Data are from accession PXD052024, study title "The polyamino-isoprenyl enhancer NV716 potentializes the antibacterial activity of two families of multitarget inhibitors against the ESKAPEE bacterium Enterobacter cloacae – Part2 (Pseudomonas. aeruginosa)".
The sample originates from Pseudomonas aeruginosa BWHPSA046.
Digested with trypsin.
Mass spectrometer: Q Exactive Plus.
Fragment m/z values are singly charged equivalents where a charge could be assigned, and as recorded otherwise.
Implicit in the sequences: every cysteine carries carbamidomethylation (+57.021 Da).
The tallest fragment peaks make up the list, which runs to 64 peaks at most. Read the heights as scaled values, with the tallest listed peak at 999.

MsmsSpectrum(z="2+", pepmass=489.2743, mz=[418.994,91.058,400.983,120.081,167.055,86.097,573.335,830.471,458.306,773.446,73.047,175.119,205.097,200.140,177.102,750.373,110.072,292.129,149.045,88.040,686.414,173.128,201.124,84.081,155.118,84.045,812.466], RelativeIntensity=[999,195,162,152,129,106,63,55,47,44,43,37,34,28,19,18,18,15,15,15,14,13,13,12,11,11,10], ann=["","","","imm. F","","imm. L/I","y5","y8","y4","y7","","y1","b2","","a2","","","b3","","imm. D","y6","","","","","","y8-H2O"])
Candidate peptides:
* FGSLDGIIR (99%)
Precursor error: -0.1 ppm
Explained intensity: 27%
Bonds covered: 6 of 8
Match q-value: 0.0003
Protein: DNA ligase (ligA, Q9I3I4)
Taxon: Pseudomonas aeruginosa